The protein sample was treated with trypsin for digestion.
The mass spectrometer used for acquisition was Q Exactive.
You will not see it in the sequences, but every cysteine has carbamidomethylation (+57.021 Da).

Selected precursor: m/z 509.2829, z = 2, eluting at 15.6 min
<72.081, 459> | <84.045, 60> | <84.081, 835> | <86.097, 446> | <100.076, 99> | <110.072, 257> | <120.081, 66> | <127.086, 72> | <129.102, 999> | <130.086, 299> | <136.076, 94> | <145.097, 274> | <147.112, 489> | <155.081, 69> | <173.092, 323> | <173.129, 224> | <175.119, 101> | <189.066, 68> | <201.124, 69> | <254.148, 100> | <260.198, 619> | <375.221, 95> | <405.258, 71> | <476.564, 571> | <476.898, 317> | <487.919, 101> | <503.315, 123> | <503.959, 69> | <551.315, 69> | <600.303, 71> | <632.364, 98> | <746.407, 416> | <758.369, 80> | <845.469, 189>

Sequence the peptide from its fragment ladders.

The precursor has m/z 509.2829 and charge 2+, which gives a neutral mass of 1016.551 Da.

With water plus a proton (19.018) as the starting point, the y ladder from the C-terminus reads:
y1 147.112: +128.094 = K
y2 260.198: +113.086 = L/I
y3 375.221: +115.023 = D
y4 503.315: +128.094 = K
y5 632.364: +129.049 = E
y6 746.407: +114.043 = N
y7 845.469: +99.062 = V
End of the y ladder to MH+: 172.09 = a gap that could be A + T

b series, N-terminal end first, starting from the mass of a proton (1.007):
b2 173.092: +172.085 = a gap that could be A + T
b? 758.369: +585.277 = a stretch that the mass alone does not identify
How far from the last b ion to MH+ minus water? 241.18 = a gap that could be K + L/I

These steps get as far as (172.085 Da)VNEKDLK, leaving the gaps open. Read L as L or I.

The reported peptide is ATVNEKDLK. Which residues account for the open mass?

172.085 Da is AT, whose residues add up to 172.085.
Whole peptide: calculated 1016.550 Da, measured 1016.551.

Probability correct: 0.99
Assigned peaks: 147.11 [y1 +K], 260.20 [y2 +L], 375.22 [y3 +D], 503.32 [y4 +K], 632.36 [y5 +E], 746.41 [y6 +N], 845.47 [y7 +V], 173.09 [b2 +AT], 758.37 [b7], 129.10 [y1-18], 130.09 [y1-17], 155.08 [b2-18], 254.15 [b3-18], 145.10 [a2], 173.13 [TV-28 internal], 201.12 [TV internal], 72.08 [Imm-V], 84.05 [Imm-E-18], 84.08 [Imm-K-17], 86.10 [Imm-L/I]